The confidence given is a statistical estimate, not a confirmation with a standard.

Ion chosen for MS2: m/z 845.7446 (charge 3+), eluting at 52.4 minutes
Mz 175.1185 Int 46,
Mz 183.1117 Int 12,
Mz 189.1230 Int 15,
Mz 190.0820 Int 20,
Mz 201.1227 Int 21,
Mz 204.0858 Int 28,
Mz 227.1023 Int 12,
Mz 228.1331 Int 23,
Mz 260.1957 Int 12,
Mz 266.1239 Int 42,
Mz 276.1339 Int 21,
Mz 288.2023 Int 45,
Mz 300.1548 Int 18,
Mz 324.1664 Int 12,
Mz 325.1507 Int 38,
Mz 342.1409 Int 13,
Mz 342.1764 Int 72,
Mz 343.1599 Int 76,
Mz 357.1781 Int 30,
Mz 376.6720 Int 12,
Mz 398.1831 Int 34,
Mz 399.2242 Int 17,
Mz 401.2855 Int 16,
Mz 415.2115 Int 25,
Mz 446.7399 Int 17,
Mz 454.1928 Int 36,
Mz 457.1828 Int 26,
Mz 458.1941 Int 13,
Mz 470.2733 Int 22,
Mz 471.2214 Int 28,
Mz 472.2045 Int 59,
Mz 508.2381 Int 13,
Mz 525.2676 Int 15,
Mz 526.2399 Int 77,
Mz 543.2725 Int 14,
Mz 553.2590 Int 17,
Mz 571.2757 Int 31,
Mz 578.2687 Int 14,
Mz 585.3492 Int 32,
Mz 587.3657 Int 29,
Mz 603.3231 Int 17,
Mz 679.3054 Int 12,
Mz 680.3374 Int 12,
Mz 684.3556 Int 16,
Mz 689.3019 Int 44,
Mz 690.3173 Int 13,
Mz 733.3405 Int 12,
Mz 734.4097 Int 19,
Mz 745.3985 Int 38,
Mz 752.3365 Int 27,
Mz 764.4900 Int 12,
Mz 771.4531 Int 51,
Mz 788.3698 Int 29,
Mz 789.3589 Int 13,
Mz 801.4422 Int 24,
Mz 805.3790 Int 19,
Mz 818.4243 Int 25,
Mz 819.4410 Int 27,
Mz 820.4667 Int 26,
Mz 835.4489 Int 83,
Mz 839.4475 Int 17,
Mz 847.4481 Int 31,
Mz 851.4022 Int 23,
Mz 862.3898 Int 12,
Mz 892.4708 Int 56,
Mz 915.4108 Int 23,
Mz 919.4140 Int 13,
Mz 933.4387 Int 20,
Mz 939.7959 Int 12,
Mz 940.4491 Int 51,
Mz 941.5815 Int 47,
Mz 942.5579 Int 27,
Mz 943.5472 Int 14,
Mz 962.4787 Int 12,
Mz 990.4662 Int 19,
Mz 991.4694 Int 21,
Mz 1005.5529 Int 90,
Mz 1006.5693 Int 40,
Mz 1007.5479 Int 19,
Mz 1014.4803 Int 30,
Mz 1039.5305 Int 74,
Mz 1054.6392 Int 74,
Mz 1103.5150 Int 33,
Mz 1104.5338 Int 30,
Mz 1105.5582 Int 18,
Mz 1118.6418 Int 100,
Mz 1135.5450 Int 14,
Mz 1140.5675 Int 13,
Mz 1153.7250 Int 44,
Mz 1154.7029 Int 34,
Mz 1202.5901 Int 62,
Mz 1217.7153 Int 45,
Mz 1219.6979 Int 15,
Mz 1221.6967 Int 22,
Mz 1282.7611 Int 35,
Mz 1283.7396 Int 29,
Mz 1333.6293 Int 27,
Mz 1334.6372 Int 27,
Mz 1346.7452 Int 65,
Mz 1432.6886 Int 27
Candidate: KGGQVFQFFYMVYPYHQPEVA (almost certain)
Mods: none
Chemical formula: C123H167N27O30S
Calculated mass: 2534.2093 Da
Backbone bonds with an ion: 12 of 20
From protein: Larval serum protein 2 (Lsp2, Q24388)
Location: 620-640
Organism: Drosophila melanogaster
Order taken from the database: K1-V5, F6-Q7, P14-Y15, P18-E19, V20-A21
Assignments:
189.12: y2
300.15: y3-H2O
415.21: y4
446.74: b8 2+
470.27: b5
525.27: y5-H2O
543.27: y5
680.34: y6
745.40: b7
892.47: b8
940.45: y8
1039.53: b9
1103.52: y9
1202.59: b10
1333.63: b11
1334.64: b11 13C
1432.69: b12

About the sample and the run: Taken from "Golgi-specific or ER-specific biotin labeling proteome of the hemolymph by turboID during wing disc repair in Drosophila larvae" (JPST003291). Sample origin: Drosophila melanogaster. Recorded for this sample: material: larval hemolymph; genotype: fat body Mgat2-V5-TurboID (Golgi-targeted); treatment: wing disc ablation. Proteins were subjected to digestion with trypsin. The spectra come from Q Exactive, and fragmentation was by HCD.